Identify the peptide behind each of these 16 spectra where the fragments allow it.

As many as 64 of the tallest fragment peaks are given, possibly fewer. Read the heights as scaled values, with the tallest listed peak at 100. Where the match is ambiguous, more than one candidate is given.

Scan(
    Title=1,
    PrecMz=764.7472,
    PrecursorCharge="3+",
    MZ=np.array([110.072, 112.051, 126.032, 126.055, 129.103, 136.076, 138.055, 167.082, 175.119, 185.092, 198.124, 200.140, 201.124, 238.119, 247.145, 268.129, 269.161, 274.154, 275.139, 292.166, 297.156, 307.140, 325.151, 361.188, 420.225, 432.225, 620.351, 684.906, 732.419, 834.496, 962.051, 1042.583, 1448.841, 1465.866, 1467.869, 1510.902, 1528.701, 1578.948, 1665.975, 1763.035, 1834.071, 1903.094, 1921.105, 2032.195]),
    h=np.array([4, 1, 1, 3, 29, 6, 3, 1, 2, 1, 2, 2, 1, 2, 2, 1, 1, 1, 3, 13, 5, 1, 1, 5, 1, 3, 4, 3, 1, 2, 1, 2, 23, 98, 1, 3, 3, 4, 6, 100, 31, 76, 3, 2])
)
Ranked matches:
1. YKS(ph)APSIPPLVSPVRPGPPPR (fairly high, 95%)
Precursor neutral mass: 2291.220 Da
Annotation: 136.08: Y immonium, 167.08: int. PS-H2O, 175.12: y1+, 185.09: int. PS, 201.12: int. SI, 274.15: b2-H2O+, 275.14: b2-NH3+, 292.17: b2+, 361.19: b3-H3PO4+, 432.23: b4-H3PO4+, 620.35: y6+, 684.91: y13++, 962.05: b19-H3PO4++, 1042.58: y10-NH3+, 1448.84: y14-NH3+, 1465.87: y14+, 1578.95: y15+, 1665.98: y16+, 1763.04: y17+, 1834.07: y18+, 1903.09: y19-H3PO4+

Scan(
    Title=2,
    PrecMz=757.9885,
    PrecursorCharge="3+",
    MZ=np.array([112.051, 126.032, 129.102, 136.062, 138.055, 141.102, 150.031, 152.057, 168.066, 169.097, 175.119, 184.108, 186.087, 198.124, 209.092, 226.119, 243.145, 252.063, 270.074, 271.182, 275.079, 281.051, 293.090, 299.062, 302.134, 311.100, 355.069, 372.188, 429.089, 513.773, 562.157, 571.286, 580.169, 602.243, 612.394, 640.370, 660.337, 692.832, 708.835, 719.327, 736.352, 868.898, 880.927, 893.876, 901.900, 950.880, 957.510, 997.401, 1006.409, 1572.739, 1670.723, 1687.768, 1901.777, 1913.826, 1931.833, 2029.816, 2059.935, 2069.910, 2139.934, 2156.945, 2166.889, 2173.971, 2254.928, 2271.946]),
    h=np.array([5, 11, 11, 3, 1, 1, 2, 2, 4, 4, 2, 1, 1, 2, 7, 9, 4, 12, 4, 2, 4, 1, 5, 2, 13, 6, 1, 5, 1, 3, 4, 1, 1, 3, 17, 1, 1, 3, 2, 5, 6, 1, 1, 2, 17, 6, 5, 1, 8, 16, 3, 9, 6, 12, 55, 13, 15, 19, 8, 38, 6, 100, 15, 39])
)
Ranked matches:
1. NKEDDTSGWDS(ph)TEDAPIRR (fairly high, 95%)
Protein match: BAH domain-containing protein (A0A913XAN5) | Position in protein: 2453-2471 | Species: Exaiptasia diaphana | Precursor neutral mass: 2270.944 Da
Annotation: 175.12: y1+, 226.12: b2-NH3+, 243.15: b2+, 271.18: y4++, 372.19: b3+, 513.77: y9-H3PO4++, 571.29: y10-H3PO4++, 602.24: b5+, 612.39: y5+, 692.83: y12-H3PO4++, 736.35: y13-H3PO4++, 901.90: y16-H3PO4++, 950.88: y16++, 957.51: y8+, 1006.41: y17-H2O++, 1572.74: y14-H3PO4+, 1670.72: y14+, 1687.77: y15-H3PO4+, 1931.83: y17-H3PO4+, 2029.82: y17+, 2059.94: y18-H3PO4+, 2271.95: p+

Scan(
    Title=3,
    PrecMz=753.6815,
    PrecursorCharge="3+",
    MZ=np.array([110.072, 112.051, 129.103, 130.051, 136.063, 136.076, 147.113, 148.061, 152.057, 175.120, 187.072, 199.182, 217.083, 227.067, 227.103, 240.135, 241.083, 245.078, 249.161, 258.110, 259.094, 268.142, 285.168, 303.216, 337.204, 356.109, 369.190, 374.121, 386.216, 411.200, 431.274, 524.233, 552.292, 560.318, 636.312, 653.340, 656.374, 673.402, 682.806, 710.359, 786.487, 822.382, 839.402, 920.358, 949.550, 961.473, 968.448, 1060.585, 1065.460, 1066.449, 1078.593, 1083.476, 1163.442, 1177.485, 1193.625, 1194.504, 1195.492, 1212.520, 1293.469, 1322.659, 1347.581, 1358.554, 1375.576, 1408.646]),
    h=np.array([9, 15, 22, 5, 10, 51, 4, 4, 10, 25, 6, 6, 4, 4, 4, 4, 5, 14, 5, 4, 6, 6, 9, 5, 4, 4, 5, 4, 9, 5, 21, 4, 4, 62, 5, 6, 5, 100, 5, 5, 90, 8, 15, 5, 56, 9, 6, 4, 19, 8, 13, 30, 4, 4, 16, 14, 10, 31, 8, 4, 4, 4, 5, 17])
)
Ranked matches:
1. QRTPS(ph)TGEEDEYLIEQKR (medium, 75%)
2. QRTPST(ph)GEEDEYLIEQKR (very low, 20%)
Protein match: Coiled-coil domain-containing protein 93 (A0A913Y9I0) | Position in protein: 257-274 | Species: Exaiptasia diaphana | Precursor neutral mass: 2258.023 Da
Annotation for the first candidate: 136.08: Y immonium, 175.12: y1+, 187.07: int. GE, 217.08: int. ED-CO, 227.07: int. ED-H2O, 241.08: int. EE-H2O, 245.08: int. ED, 258.11: int. EQ, 259.09: int. EE, 268.14: b2-NH3+, 285.17: b2+, 303.22: y2+, 337.20: y5++, 356.11: int. EED-H2O, 369.19: b3-NH3+, 374.12: int. EED, 386.22: b3+, 431.27: y3+, 552.29: b5-H3PO4+, 560.32: y4+, 653.34: b6-H3PO4+, 656.37: y5-NH3+, 673.40: y5+, 710.36: b7-H3PO4+, 786.49: y6+, 839.40: b8-H3PO4+, 920.36: b8-NH3+, 949.55: y7+, 968.45: b9-H3PO4+, 1060.59: y8-H2O+, 1078.59: y8+, 1083.48: b10-H3PO4+, 1163.44: b10-H2O+, 1193.63: y9+, 1212.52: b11-H3PO4+, 1293.47: b11-NH3+, 1322.66: y10+, 1375.58: b12-H3PO4+

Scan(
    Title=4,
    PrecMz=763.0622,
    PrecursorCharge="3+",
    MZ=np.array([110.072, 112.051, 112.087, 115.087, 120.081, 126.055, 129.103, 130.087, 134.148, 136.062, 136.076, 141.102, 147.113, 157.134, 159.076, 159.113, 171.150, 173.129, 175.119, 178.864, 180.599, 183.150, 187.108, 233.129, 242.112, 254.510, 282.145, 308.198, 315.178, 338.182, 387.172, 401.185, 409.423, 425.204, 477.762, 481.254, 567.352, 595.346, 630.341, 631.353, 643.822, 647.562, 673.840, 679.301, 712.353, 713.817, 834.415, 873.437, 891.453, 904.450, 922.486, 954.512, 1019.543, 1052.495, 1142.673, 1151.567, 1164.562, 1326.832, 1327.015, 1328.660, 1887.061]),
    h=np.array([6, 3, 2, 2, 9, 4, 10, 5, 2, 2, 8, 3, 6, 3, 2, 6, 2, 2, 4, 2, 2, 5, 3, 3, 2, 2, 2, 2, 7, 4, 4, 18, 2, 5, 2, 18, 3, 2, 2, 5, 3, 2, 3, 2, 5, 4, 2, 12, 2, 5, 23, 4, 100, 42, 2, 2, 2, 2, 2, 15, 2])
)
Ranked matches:
1. ASRPS(ph)PPPISVVPPLSSLYDK (fairly high, 90%)
Precursor neutral mass: 2286.165 Da
Annotation: 112.09: R-NH3 immonium, 129.10: y1-H2O+, 130.09: y1-NH3+, 136.08: Y immonium, 147.11: y1+, 159.08: b2+, 159.11: int. SV-CO, 187.11: int. SV, 308.20: int. PPI, 315.18: b3+, 338.18: b7-H3PO4++, 387.17: b7++, 425.20: y3+, 481.25: b5-H3PO4+, 595.35: int. PPLSSL, 712.35: y6+, 922.49: y8+, 1019.54: y9+, 1052.50: b10-H2O+, 1151.57: b11-H2O+

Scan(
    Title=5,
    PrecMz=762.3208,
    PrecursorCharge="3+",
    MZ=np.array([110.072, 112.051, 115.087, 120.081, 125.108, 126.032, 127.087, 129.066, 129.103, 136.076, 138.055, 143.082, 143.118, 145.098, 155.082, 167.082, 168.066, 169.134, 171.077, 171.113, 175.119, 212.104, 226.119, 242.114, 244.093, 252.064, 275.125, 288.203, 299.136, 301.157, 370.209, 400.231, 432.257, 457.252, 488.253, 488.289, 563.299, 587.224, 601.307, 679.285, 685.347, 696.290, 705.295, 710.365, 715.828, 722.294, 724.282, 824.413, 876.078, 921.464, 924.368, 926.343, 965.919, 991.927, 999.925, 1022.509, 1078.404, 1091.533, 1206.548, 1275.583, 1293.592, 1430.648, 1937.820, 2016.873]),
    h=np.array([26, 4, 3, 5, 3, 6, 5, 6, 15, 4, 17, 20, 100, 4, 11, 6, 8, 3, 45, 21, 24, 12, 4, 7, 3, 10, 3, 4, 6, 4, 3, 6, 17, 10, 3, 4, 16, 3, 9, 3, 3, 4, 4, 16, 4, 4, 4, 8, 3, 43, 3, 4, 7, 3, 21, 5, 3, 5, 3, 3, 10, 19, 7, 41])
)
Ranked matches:
1. GISSSGMHHSDS(ph)TPNFMGLSR (medium, 80%)
2. GISSSGMHHS(ph)DSTPNFMGLSR (very low, 10%)
3. GISSSGMHHSDST(ph)PNFMGLSR (very low, 10%)
Precursor neutral mass: 2283.941 Da
Annotation for the first candidate: 110.07: H immonium, 120.08: F immonium, 143.12: a2+, 171.11: b2+, 175.12: y1+, 212.10: int. PN, 275.13: int. HH, 432.26: y4+, 563.30: y5+, 696.29: y12++, 710.37: y6+, 715.83: y13-H3PO4++, 824.41: y7+, 921.46: y8+, 1022.51: y9+, 1091.53: y10-H3PO4+, 1293.59: y12-H3PO4+, 1430.65: y13-H3PO4+, 2016.87: y19-H3PO4+

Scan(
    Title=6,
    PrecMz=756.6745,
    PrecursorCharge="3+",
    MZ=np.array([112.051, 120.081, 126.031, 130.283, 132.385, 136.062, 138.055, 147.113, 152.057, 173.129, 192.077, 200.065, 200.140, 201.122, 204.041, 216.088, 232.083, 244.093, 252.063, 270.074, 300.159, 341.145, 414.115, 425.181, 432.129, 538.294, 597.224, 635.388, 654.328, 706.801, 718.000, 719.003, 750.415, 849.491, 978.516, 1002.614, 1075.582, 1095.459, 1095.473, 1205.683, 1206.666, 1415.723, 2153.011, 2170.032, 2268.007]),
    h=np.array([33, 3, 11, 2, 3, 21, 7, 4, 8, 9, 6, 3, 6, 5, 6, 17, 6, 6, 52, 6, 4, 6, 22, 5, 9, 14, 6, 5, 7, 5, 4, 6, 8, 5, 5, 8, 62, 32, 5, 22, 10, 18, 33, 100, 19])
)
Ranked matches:
1. S(ph)RDYHNPNEPEVDVITFR (fairly high, 85%)
Protein match: GDP/GTP exchange factor Sec2 N-terminal domain-containing protein (A0A913X510) | Position in protein: 233-250 | Species: Exaiptasia diaphana | Precursor neutral mass: 2267.002 Da
Annotation: 120.08: F immonium, 341.15: int. PNE, 538.29: y9++, 597.22: b9++, 635.39: y5+, 750.42: y6+, 849.49: y7+, 1075.58: y9+, 1095.46: b9-H3PO4+, 1415.72: y12+, 2268.01: p+

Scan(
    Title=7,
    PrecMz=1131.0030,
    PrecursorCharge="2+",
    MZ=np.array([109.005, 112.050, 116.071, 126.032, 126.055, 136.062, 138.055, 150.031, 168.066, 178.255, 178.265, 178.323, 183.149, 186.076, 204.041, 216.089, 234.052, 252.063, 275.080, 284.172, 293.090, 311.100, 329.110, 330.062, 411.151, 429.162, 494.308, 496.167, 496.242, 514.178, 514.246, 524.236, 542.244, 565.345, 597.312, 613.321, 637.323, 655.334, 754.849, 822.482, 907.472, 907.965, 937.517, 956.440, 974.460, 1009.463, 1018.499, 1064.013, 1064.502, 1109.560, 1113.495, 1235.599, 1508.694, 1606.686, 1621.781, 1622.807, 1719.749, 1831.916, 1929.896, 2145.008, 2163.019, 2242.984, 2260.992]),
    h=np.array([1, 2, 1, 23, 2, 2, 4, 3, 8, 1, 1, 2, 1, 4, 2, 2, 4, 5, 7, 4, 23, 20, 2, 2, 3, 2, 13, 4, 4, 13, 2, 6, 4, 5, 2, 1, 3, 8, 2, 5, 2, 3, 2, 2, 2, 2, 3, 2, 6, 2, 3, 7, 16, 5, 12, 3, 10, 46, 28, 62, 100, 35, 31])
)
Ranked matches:
1. ESDPILGTDGS(ph)GDDEKAPLHK (medium, 80%)
2. ESDPILGT(ph)DGSGDDEKAPLHK (very low, 20%)
Protein match: Sodium/calcium exchanger membrane region domain-containing protein (A0A913XSM6) | Position in protein: 330-350 | Species: Exaiptasia diaphana | Precursor neutral mass: 2259.991 Da
Annotation for the first candidate: 284.17: y2+, 411.15: b4-H2O+, 429.16: b4+, 494.31: y4+, 524.24: b5-H2O+, 542.24: b5+, 565.35: y5+, 637.32: b6-H2O+, 655.33: b6+, 754.85: y15-H3PO4++, 822.48: y7+, 937.52: y8+, 956.44: y18-H2O++, 1109.56: y10+, 1235.60: y12-H3PO4+, 1508.69: y15-H3PO4+, 1606.69: y15+, 1621.78: y16-H3PO4+, 1719.75: y16+, 1831.92: y18-H3PO4+, 1929.90: y18+, 2260.99: p+

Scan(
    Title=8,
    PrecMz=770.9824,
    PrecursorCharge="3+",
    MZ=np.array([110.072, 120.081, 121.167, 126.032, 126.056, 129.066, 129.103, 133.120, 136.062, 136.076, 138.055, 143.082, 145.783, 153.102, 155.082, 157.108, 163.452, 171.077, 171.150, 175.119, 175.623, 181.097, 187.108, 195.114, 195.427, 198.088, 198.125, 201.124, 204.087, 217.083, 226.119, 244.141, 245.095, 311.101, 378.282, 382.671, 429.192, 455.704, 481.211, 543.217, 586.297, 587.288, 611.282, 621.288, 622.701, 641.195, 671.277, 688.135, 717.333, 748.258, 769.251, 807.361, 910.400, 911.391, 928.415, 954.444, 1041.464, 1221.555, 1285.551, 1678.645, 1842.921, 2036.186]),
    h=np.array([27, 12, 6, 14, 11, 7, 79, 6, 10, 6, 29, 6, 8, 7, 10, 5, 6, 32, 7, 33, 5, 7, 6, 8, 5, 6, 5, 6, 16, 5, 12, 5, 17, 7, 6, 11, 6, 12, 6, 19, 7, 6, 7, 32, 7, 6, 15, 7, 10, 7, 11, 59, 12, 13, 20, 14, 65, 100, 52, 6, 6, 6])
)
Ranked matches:
1. RSS(ph)DDQKEPM(ox)SFWSETER (fairly high, 85%)
2. RS(ph)SDDQKEPM(ox)SFWSETER (very low, 10%)
Protein match: Suppressor of forked domain-containing protein (A0A913XHF7) | Position in protein: 12-29 | Species: Exaiptasia diaphana | Precursor neutral mass: 2309.925 Da
Annotation for the first candidate: 120.08: F immonium, 157.11: y1-H2O+, 175.12: y1+, 244.14: b2+, 543.22: b5-H3PO4+, 621.29: y5+, 641.20: b5+, 671.28: b6-H3PO4+, 769.25: b6+, 807.36: y6+, 928.42: b8-H3PO4+, 954.44: y7+, 1041.46: y8+, 1221.56: y10-CH4SO+, 1285.55: y10+

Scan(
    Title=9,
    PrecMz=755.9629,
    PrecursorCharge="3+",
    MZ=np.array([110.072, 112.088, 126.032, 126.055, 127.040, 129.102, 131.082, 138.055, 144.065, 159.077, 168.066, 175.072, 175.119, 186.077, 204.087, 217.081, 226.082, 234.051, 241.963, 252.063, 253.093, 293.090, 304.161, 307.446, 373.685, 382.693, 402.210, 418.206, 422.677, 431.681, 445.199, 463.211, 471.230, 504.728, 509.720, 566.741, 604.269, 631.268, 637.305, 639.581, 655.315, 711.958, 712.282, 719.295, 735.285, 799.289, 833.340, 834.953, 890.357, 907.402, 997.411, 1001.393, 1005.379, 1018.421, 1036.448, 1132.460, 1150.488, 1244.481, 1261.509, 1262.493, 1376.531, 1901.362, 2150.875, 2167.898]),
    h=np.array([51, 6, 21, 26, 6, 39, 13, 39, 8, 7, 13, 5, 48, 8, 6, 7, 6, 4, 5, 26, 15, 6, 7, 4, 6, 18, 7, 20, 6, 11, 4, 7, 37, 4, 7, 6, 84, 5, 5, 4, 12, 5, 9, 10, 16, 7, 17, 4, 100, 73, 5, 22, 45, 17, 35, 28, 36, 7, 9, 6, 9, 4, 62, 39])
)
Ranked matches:
1. SASRS(ph)PSHDENQGNDGENER (fairly high, 95%)
Protein match: Serine/arginine-rich splicing factor 10 (A0A913XPA0) | Position in protein: 178-197 | Species: Exaiptasia diaphana | Precursor neutral mass: 2264.867 Da
Annotation: 110.07: H immonium, 112.09: R-NH3 immonium, 131.08: a2+, 159.08: b2+, 175.12: y1+, 253.09: int. HD, 304.16: y2+, 402.21: b4+, 418.21: y3+, 471.23: b5-H3PO4+, 509.72: y9++, 566.74: y10++, 604.27: y5+, 655.32: b7-H3PO4+, 719.30: y6+, 735.29: b7-H2O+, 833.34: y7+, 890.36: b8+, 907.40: b9-H3PO4+, 997.41: b19-H3PO4++, 1001.39: y9-NH3+, 1005.38: b9+, 1018.42: y9+, 1036.45: b10-H3PO4+, 1132.46: y10+, 1150.49: b11-H3PO4+, 1244.48: y11-NH3+, 1261.51: y11+, 1376.53: b12+

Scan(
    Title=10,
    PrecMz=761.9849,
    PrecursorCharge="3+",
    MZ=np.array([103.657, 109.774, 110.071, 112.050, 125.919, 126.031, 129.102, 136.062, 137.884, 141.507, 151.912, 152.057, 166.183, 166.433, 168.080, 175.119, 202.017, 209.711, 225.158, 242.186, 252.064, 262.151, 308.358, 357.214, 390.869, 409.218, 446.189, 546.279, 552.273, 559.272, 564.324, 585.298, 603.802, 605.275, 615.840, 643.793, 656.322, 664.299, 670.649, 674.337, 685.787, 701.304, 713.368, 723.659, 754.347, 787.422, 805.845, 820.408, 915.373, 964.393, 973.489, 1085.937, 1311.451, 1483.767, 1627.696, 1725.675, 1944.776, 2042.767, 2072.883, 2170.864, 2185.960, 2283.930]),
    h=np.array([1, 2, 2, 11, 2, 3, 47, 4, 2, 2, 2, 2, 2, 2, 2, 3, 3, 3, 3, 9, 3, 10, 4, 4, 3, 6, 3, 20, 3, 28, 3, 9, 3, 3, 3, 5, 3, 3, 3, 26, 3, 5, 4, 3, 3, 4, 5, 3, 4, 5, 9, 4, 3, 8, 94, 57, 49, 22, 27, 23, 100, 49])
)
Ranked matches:
1. IKDSDPEDS(ph)DEGEIQHFSR (high, 99%)
Protein match: Battenin (A0A913X3C5) | Position in protein: 232-250 | Species: Exaiptasia diaphana | Precursor neutral mass: 2282.933 Da
Annotation: 110.07: H immonium, 175.12: y1+, 225.16: b2-NH3+, 242.19: b2+, 262.15: y2+, 357.21: b3+, 409.22: y3+, 446.19: int. KDSD, 546.28: y4+, 559.27: b5+, 643.79: y11-H3PO4++, 656.32: b6+, 674.34: y5+, 701.30: y12-H3PO4++, 787.42: y6+, 915.37: y16-H3PO4++, 973.49: y8+, 1085.94: y18++, 1311.45: b11+, 1627.70: y14-H3PO4+, 1725.68: y14+, 1944.78: y17-H3PO4+, 2042.77: y17+, 2072.88: y18-H3PO4+, 2170.86: y18+, 2283.93: p+

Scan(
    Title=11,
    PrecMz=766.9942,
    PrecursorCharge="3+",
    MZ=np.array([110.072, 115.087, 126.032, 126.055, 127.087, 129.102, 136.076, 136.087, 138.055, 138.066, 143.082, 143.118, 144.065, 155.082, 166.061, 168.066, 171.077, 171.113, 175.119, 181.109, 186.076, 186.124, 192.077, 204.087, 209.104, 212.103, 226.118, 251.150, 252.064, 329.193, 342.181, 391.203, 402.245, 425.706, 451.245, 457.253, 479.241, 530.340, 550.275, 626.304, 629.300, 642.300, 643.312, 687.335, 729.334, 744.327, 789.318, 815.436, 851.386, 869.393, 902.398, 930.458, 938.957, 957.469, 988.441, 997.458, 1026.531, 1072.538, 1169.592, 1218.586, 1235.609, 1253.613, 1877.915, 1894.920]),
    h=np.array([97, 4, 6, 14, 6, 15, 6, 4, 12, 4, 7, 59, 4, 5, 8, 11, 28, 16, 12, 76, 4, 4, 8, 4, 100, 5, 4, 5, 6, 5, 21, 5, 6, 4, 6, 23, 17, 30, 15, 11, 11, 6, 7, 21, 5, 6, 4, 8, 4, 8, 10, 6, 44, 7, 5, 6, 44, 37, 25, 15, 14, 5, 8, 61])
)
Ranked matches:
1. HAPPFHYS(ph)SAPNS(ph)TDKLNR (very low, 30%)
2. HAPPFHYSS(ph)APNS(ph)TDKLNR (very low, 25%)
3. HAPPFHYS(ph)SAPNST(ph)DKLNR (very low, 15%)
4. HAPPFHYSS(ph)APNST(ph)DKLNR (very low, 15%)
Precursor neutral mass: 2297.961 Da
Annotation for the first candidate: 110.07: H immonium, 136.08: Y immonium, 175.12: y1+, 181.11: a2+, 209.10: b2+, 212.10: int. PN, 342.18: int. PPF, 402.25: y3+, 425.71: b7++, 479.24: int. PPFH, 530.34: y4+, 550.28: b5+, 642.30: int. PPFHY, 687.34: b6+, 815.44: y7-H3PO4+, 1026.53: y9-H3PO4+

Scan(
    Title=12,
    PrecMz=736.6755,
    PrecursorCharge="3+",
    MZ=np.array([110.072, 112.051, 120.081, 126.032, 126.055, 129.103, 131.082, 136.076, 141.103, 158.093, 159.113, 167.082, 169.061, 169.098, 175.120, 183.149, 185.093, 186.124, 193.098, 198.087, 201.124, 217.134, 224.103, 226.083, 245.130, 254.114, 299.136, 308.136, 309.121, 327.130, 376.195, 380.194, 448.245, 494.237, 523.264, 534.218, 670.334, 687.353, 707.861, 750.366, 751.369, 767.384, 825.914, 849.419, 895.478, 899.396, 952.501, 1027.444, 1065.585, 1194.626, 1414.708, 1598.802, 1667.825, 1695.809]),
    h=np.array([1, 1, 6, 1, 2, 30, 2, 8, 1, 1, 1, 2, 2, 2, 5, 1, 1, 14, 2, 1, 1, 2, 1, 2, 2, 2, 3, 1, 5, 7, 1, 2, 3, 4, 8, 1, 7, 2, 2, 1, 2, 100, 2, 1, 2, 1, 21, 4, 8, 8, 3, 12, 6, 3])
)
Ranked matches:
1. QGGTVS(ph)PSGYELGKPFFSGGR (high, 98%)
Protein match: Uncharacterized protein (A0A913WU61) | Position in protein: 192-212 | Species: Exaiptasia diaphana | Precursor neutral mass: 2207.005 Da
Annotation: 120.08: F immonium, 136.08: Y immonium, 158.09: a2+, 167.08: int. PS-H2O, 169.06: b2-NH3+, 175.12: y1+, 185.09: int. PS, 186.12: int. GK, 201.12: int. TV, 217.13: int. PF-CO, 226.08: b3-NH3+, 245.13: int. PF, 327.13: b4-NH3+, 376.20: y4+, 448.25: y8++, 523.26: y5+, 534.22: int. PSGYE, 670.33: y6+, 707.86: y13++, 750.37: y7-NH3+, 751.37: y14++, 767.38: y7+, 895.48: y8+, 952.50: y9+, 1065.59: y10+, 1194.63: y11+, 1414.71: y13+, 1598.80: y15+, 1667.83: y16-H3PO4+

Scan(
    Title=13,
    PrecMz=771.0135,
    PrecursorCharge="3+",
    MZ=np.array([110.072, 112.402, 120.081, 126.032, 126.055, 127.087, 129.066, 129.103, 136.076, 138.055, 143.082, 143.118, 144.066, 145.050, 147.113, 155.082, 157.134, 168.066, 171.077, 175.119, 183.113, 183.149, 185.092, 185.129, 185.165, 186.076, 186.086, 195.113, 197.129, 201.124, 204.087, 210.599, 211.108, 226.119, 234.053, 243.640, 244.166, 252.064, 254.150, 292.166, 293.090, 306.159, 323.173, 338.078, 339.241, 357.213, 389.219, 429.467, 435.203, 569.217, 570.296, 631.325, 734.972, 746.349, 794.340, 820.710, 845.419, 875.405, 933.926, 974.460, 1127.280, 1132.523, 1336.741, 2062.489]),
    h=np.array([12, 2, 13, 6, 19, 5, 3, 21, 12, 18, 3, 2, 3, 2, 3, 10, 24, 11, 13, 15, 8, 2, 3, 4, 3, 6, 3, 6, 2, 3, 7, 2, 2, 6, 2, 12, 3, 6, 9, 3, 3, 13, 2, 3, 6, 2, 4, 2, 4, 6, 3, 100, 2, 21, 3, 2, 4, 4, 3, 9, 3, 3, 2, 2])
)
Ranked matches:
1. AIS(ph)IDNKENNGTEVDPVEMR (fairly high, 90%)
2. AISIDNKENNGT(ph)EVDPVEMR (very low, 10%)
Precursor neutral mass: 2310.019 Da
Annotation for the first candidate: 157.13: a2+, 175.12: y1+, 185.13: b2+, 197.13: int. PV, 254.15: b3-H3PO4+, 306.16: y2+, 435.20: y3+, 631.33: y5+, 746.35: y6+, 845.42: y7+, 974.46: y8+, 1132.52: y10+

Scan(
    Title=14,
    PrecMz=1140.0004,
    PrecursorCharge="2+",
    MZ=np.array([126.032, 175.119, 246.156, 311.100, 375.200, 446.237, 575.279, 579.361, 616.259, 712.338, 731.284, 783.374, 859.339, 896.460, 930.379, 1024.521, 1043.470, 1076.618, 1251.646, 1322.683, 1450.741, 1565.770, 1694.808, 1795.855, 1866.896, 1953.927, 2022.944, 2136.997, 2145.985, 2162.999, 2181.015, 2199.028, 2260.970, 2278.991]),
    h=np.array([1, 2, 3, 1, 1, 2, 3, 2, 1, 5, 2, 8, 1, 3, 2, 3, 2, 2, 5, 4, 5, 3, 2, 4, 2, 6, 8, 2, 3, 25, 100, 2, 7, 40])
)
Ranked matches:
1. T(ph)GSSATEDQALNQIAHEAEAR (low, 45%)
2. TGS(ph)SATEDQALNQIAHEAEAR (low, 45%)
3. TGSS(ph)ATEDQALNQIAHEAEAR (very low, 5%)
Protein match: Leucine-rich repeat flightless-interacting protein 2 (A0A913YBF8) | Position in protein: 14-34 | Species: Exaiptasia diaphana | Precursor neutral mass: 2277.986 Da
Annotation for the first candidate: 175.12: y1+, 246.16: y2+, 375.20: y3+, 446.24: y4+, 575.28: y5+, 616.26: b7-H3PO4+, 712.34: y6+, 731.28: b8-H3PO4+, 783.37: y7+, 859.34: b9-H3PO4+, 896.46: y8+, 930.38: b10-H3PO4+, 1024.52: y9+, 1043.47: b11-H3PO4+, 1251.65: y11+, 1322.68: y12+, 1450.74: y13+, 1565.77: y14+, 1694.81: y15+, 1795.86: y16+, 1866.90: y17+, 1953.93: y18+, 2022.94: y19-H2O+, 2278.99: p+

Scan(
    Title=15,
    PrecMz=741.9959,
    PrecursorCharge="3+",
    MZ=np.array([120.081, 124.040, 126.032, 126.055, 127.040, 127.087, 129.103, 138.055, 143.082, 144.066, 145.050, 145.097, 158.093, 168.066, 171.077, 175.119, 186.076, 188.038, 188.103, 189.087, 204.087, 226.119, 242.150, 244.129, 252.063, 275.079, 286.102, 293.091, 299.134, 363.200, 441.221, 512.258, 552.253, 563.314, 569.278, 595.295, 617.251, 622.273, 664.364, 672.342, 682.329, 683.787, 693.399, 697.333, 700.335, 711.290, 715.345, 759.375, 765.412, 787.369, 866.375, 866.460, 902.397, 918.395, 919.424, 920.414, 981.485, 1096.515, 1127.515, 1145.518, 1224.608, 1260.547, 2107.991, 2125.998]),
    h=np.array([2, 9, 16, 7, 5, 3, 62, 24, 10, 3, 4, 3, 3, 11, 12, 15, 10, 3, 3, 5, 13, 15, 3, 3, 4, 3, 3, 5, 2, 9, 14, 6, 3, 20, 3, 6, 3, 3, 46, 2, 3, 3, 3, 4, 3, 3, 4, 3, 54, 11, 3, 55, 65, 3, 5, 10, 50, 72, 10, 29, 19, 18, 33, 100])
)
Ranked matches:
1. GRTGS(ph)ATSSDKDDTTTSISTR (low, 45%)
2. GRT(ph)GSATSSDKDDTTTSISTR (low, 45%)
Precursor neutral mass: 2222.966 Da
Annotation for the first candidate: 158.09: b3++, 171.08: int. TS-H2O, 175.12: y1+, 189.09: int. TS, 244.13: int. DK, 363.20: y3+, 441.22: b5-H3PO4+, 512.26: b6-H3PO4+, 563.31: y5+, 664.36: y6+, 700.34: b8-H3PO4+, 711.29: b7+, 765.41: y7+, 787.37: b9-H3PO4+, 866.46: y8+, 902.40: b10-H3PO4+, 981.49: y9+, 1096.52: y10+, 1145.52: b12-H3PO4+, 1224.61: y11+, 1260.55: b13-H3PO4+

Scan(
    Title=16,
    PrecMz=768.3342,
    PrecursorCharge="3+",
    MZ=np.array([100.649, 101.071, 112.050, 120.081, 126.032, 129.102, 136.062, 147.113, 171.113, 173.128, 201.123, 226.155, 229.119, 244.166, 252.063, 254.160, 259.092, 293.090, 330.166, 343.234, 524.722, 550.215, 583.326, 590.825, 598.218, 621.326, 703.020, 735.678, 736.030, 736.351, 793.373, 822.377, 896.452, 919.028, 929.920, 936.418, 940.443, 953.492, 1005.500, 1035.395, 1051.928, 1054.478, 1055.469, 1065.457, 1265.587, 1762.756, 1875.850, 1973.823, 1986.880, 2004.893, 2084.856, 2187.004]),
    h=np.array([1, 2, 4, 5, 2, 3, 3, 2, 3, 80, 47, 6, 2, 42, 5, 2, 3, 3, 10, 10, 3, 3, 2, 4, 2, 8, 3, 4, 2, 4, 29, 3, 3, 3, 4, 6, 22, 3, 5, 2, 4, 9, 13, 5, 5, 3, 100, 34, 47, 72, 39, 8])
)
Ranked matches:
1. TVEPRPESGS(ph)QDFGDYDVPK (fairly high, 85%)
2. TVEPRPES(ph)GSQDFGDYDVPK (very low, 10%)
Precursor neutral mass: 2301.981 Da
Annotation for the first candidate: 101.07: Q immonium, 120.08: F immonium, 129.10: y1-H2O+, 147.11: y1+, 173.13: a2+, 201.12: b2+, 226.16: y2-H2O+, 229.12: int. VE, 244.17: y2+, 254.16: int. PR, 330.17: b3+, 343.23: y3+, 621.33: y5+, 735.68: p-H3PO4+++, 736.35: y6+, 793.37: y7+, 896.45: b8+, 940.44: y8+, 1055.47: y9+, 1265.59: b12-H3PO4+, 1875.85: y17-H3PO4+, 1973.82: y17+, 2004.89: y18-H3PO4+, 2084.86: y18-H2O+

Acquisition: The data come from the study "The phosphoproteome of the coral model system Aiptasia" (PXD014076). The sample was prepared from Exaiptasia diaphana. Phosphoproteomics of the sea anemone Aiptasia comparing aposymbiotic (symbiont-free) and symbiotic anemones. Peptides were produced with trypsin as the protease. Fragment m/z values are singly charged equivalents where a charge could be assigned, and as recorded otherwise.